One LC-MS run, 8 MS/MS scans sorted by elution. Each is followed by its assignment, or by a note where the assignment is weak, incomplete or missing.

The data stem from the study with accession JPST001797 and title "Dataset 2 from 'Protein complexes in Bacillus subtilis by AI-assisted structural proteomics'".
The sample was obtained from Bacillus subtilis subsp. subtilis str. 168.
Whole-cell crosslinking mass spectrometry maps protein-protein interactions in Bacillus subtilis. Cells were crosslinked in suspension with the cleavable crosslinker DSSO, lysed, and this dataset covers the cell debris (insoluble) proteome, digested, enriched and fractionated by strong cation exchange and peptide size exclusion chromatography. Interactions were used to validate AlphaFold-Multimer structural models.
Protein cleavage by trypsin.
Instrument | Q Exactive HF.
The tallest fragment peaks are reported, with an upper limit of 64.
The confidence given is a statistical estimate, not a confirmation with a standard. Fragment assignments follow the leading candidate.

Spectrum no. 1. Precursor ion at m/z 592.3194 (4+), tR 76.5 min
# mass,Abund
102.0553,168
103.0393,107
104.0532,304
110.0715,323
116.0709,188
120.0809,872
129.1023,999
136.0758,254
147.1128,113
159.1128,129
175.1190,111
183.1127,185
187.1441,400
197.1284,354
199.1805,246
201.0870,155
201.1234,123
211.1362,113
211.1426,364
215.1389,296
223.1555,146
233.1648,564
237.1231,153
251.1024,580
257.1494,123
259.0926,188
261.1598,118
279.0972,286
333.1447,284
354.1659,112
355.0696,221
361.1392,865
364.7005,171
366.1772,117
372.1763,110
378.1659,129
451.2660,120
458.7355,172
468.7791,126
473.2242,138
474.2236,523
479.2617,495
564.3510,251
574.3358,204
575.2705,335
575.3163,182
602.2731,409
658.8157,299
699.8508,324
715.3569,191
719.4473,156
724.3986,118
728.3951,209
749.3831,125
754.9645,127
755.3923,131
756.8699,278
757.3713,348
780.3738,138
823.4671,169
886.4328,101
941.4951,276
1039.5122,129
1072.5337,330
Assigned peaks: y1 (175.1190); y8(2+) (458.7355); y11(2+) (602.2731); y12(2+) (658.8157); y13(2+) (715.3569); b8 (724.3986); b9 (823.4671); y6-17(2+) (366.1772); immonium H (110.0715); immonium Y (136.0758)
Proposed peptide: QGVTPGLAVILIGDDPASHSYVR picked at isotope +1 [0.90]

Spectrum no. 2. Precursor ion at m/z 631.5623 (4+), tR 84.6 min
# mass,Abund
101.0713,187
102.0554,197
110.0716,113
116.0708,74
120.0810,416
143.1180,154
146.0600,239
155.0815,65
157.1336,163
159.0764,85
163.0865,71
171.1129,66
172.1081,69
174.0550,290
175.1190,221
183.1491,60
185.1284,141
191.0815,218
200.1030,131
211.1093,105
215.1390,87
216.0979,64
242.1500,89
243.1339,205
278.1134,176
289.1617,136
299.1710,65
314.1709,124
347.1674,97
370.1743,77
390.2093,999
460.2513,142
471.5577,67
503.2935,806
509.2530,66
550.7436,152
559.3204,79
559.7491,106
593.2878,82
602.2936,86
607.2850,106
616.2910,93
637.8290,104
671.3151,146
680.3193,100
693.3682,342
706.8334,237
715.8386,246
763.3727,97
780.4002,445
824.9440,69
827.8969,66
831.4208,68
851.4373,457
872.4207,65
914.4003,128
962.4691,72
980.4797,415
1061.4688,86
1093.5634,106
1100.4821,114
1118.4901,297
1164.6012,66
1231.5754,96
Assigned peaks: y1 (175.1190); y2 (289.1617); y3 (390.2093); y4 (503.2935); y5 (693.3682); y6 (780.4002); y7 (851.4373); y8 (980.4797); y9 (1093.5634); y10 (1164.6012); b3 (216.0979); b9 (914.4003); b10 (1061.4688); b11 (1118.4901); b11(2+) (559.7491); b12 (1231.5754); b12(2+) (616.2910); b13(2+) (680.3193); b14(2+) (715.8386); b17(2+) (872.4207); y6-17 (763.3727); y8-18 (962.4691); y11-18(2+) (637.8290); b11-18 (1100.4821); b11-18(2+) (550.7436); b12-18(2+) (607.2850); b13-18(2+) (671.3151); b14-18(2+) (706.8334); b16-18(2+) (827.8969); GI-28 internal (143.1180); AL-28 internal (157.1336); GT internal (159.0764); GI internal (171.1129); QA-28 internal (172.1081); AL internal (185.1284); QA internal (200.1030); IT internal (215.1390); IQ internal (242.1500); LE internal (243.1339); SW(+3.99) internal (278.1134); GIQ internal (299.1710); ALE internal (314.1709); immonium Q (101.0713); immonium E (102.0554); immonium H (110.0716); immonium F (120.0810)
Proposed peptide: GGTEVHFGEFGIQALEASW(+3.99)ITNR [0.90]

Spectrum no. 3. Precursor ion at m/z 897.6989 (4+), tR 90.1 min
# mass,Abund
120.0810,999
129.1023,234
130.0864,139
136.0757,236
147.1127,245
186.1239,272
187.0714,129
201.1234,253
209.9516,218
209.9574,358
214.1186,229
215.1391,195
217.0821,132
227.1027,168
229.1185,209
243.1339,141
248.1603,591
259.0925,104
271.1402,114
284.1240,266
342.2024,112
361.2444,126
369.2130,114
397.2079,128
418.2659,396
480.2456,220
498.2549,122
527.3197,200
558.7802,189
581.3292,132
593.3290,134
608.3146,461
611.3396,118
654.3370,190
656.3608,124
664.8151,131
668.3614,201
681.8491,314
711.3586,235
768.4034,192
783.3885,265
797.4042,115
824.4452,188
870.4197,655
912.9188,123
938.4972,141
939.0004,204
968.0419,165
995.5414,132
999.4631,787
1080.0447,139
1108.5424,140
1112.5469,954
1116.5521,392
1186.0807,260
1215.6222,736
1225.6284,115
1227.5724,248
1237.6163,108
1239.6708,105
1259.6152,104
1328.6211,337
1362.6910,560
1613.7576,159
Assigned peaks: y1 (147.1127); y2 (248.1603); y3 (361.2444); y4 (418.2659); y5 (581.3292); y6 (668.3614); y7 (783.3885); y8 (870.4197); y9 (999.4631); y10 (1112.5469); y11 (1227.5724); y12 (1328.6211); y12(2+) (664.8151); y15 (1613.7576); y22(2+) (1186.0807); b2 (186.1239); b5 (527.3197); b6 (656.3608); b12 (1116.5521); b12(2+) (558.7802); b13 (1215.6222); b13(2+) (608.3146); b14 (1362.6910); b14(2+) (681.8491); b22(2+) (1080.0447); b25(2+) (1237.6163); y1-18 (129.1023); y1-17 (130.0864); y4-17(2+) (201.1234); b3-17 (284.1240); b4-17 (397.2079); EG internal (187.0714); GGV internal (214.1186); LT internal (215.1391); TD internal (217.0821); PE internal (227.1027); DL internal (229.1185); IE internal (243.1339); DLI internal (342.2024); PEGLT internal (498.2549); PEGLTI internal (611.3396); immonium F (120.0810); immonium Y (136.0757)
Proposed peptide: KGDLIETSGTGGVFPEGLTIGEVTDIESDSYGLTK picked at isotope +2 [0.99]

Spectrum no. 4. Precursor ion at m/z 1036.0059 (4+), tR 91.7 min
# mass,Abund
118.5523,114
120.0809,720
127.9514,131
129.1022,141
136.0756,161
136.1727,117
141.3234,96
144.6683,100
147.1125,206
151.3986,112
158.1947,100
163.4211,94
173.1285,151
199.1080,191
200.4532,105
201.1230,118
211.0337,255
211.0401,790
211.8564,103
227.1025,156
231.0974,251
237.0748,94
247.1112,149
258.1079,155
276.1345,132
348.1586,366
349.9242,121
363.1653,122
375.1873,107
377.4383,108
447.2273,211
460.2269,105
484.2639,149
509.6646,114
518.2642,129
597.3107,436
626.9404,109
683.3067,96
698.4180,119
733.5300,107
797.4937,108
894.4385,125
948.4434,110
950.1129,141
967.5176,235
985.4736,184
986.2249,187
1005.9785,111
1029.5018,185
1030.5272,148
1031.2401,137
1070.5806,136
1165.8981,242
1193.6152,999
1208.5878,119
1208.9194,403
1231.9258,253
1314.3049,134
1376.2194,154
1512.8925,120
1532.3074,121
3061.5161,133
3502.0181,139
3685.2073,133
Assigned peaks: y1 (147.1125); y9 (967.5176); y9(2+) (484.2639); y11 (1193.6152); y11(2+) (597.3107); y34(4+) (985.4736); b2 (201.1230); b3 (348.1586); b4 (447.2273); b5 (518.2642); b16(2+) (894.4385); y1-18 (129.1022); a2 (173.1285); p-17(4+) (1031.2401); SFQ internal (363.1653); immonium F (120.0809); immonium Y (136.0756)
Proposed peptide: SLM(+15.99)VAQN(+0.98)DIEIDKEALQQYMSFQFVPEPSTLDAHVK picked at isotope +2 [0.50]; or SLM(+15.99)VAQ(+0.98)NDIEIDKEALQQYMSFQFVPEPSTLDAHVK picked at isotope +2 [0.10]

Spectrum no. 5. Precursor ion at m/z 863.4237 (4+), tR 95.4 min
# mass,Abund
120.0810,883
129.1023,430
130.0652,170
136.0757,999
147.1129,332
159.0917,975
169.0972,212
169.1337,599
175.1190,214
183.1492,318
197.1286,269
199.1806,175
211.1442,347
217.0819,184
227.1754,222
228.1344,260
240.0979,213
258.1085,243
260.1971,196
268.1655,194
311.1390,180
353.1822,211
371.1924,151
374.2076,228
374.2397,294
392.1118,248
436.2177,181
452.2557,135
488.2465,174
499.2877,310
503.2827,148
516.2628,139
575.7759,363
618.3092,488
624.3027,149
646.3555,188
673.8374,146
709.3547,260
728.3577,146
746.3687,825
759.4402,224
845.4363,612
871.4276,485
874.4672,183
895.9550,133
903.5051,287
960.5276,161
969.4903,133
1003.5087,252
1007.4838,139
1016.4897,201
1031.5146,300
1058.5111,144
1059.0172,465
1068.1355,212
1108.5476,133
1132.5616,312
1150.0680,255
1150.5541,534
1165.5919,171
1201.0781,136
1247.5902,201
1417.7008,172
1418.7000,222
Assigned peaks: y1 (147.1129); y2 (260.1971); y3 (374.2397); y4 (503.2827); y5 (618.3092); y6 (746.3687); y7 (845.4363); y8 (1031.5146); y8(2+) (516.2628); y9 (1132.5616); y16(2+) (1016.4897); y19(2+) (1150.0680); b5 (499.2877); b6 (646.3555); b7 (759.4402); b8 (874.4672); b9 (1003.5087); b10 (1150.5541); b10(2+) (575.7759); b11 (1247.5902); b11(2+) (624.3027); b12(2+) (673.8374); b13 (1417.7008); b13(2+) (709.3547); b16(2+) (895.9550); b17(2+) (969.4903); y1-18 (129.1023); y6-18 (728.3577); y16-18(2+) (1007.4838); b21-17(2+) (1201.0781); AP internal (169.0972); PV-28 internal (169.1337); PI-28 internal (183.1492); PV internal (197.1286); PI internal (211.1442); TD internal (217.0819); VQ internal (228.1344); AEG-18 internal (240.0979); AEG internal (258.1085); PVA internal (268.1655); YF internal (311.1390); AEGI internal (371.1924); PIY internal (374.2076); DEM(+15.99) internal (392.1118); immonium F (120.0810); immonium Y (136.0757); immonium W (159.0917); b13+i (1418.7000)
Proposed peptide: KAEGIFIDEM(+15.99)PVAPIYFYTDTWVQDENLK picked at isotope +2 [0.99]

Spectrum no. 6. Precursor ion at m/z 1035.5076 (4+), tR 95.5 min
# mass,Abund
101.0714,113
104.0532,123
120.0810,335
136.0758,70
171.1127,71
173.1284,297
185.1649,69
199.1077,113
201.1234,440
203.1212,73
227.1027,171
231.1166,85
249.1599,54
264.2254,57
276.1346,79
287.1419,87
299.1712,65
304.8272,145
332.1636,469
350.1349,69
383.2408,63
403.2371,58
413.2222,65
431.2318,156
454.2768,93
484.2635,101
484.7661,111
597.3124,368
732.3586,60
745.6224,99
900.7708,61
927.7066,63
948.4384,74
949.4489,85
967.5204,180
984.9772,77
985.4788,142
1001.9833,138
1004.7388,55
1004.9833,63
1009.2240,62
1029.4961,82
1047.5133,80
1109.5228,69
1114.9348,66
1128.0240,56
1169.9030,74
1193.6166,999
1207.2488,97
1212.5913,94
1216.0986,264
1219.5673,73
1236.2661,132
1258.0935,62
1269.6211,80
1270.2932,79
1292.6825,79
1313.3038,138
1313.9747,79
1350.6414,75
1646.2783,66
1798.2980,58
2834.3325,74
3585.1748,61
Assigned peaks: y3 (383.2408); y4 (454.2768); y9 (967.5204); y9(2+) (484.2635); y11 (1193.6166); y11(2+) (597.3124); y12 (1292.6825); y33(3+) (1269.6211); y34(3+) (1313.3038); b2 (201.1234); b3 (332.1636); b4 (431.2318); b4-18 (413.2222); a2 (173.1284); a4 (403.2371); VA internal (171.1127); PE-28 internal (199.1077); MV-28 internal (203.1212); PE internal (227.1027); MV internal (231.1166); FQ internal (276.1346); VAQ internal (299.1712); immonium Q (101.0714); immonium M (104.0532); immonium F (120.0810); immonium Y (136.0758); y9(2+)+i (484.7661)
Proposed peptide: SLMVAQNDIEIDKEALQQYM(+15.99)SFQFVPEPSTLDAHVK picked at isotope +1 [0.45]; or SLMVAQN(+0.98)DIEIDKEALQQYM(+15.99)SFQFVPEPSTLDAHVK [0.25]; or SLMVAQNDIEIDKEALQQYM(+15.99)SFQ(+0.98)FVPEPSTLDAHVK [0.05]; or SLMVAQNDIEIDKEALQ(+0.98)QYM(+15.99)SFQFVPEPSTLDAHVK [0.05]

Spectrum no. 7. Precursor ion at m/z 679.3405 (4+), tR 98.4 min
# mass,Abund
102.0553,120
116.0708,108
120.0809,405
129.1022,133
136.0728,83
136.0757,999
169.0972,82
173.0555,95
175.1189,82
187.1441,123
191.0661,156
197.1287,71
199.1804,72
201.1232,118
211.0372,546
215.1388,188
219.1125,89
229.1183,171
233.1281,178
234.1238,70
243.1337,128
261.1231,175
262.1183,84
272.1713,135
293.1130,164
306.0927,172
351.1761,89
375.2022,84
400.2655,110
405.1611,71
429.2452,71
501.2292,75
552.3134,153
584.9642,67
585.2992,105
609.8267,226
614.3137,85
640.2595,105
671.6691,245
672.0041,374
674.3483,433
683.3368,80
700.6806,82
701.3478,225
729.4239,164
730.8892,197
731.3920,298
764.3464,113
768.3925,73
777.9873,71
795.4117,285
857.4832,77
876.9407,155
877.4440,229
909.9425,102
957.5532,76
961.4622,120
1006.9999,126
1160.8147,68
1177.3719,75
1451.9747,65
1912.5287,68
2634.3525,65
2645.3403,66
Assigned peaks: y1 (175.1189); y2 (272.1713); y3 (400.2655); y6 (729.4239); y7 (857.4832); y7(2+) (429.2452); y9(2+) (552.3134); y10(2+) (609.8267); y11(2+) (674.3483); y12(2+) (730.8892); y13(2+) (795.4117); y14(2+) (876.9407); y14(3+) (584.9642); y16(2+) (1006.9999); y16(3+) (671.6691); y17(3+) (700.6806); b2 (229.1183); b5 (501.2292); b6 (614.3137); b7 (701.3478); b9 (961.4622); b7-18 (683.3368); a2 (201.1232); DG internal (173.0555); EL-28 internal (215.1388); PY-28 internal (233.1281); EL internal (243.1337); PY internal (261.1231); YE internal (293.1130); FVQ internal (375.2022); immonium E (102.0553); immonium F (120.0809); immonium Y (136.0757); y14(3+)+i (585.2992); y16(3+)+i (672.0041); y12(2+)+i (731.3920); y14(2+)+i (877.4440)
Proposed peptide: LDGQSLSPYYELEDFVQSLEKPR picked at isotope +1 [0.99]

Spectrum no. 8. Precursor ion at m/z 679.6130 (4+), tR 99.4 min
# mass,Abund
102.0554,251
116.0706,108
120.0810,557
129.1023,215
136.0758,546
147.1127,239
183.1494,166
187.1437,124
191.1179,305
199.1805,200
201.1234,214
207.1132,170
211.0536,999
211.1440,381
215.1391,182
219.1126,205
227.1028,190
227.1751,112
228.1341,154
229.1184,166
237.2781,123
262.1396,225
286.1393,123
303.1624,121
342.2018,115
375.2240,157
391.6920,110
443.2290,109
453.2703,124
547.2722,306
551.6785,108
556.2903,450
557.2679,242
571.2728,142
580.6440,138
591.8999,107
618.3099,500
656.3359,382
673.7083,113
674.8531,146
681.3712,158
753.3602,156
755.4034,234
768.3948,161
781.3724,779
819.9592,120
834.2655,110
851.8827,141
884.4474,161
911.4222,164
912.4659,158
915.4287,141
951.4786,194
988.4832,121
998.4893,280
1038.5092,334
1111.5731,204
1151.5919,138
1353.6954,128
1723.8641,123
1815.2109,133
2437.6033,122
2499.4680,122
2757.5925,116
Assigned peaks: y1 (147.1127); y2 (262.1396); y3 (375.2240); y5 (547.2722); y6 (618.3099); y7 (781.3724); y9 (951.4786); y10 (1038.5092); y11 (1151.5919); y13(2+) (681.3712); b5 (557.2679); b6 (656.3359); b7 (755.4034); b8 (884.4474); b9 (998.4893); b10 (1111.5731); b10(2+) (556.2903); b12 (1353.6954); y1-18 (129.1023); b2-17(2+) (120.0810); p-18(4+) (674.8531); PL-28 internal (183.1494); LI-28 internal (199.1805); LS internal (201.1234); PL internal (211.1440); EP internal (227.1028); LI internal (227.1751); NL internal (228.1341); EV internal (229.1184); GDI internal (286.1393); LIEP internal (453.2703); immonium E (102.0554); immonium Y (136.0758)
Proposed peptide: RVGDEVVENLIEPLLSGIYAGDIDK picked at isotope +1 [0.99]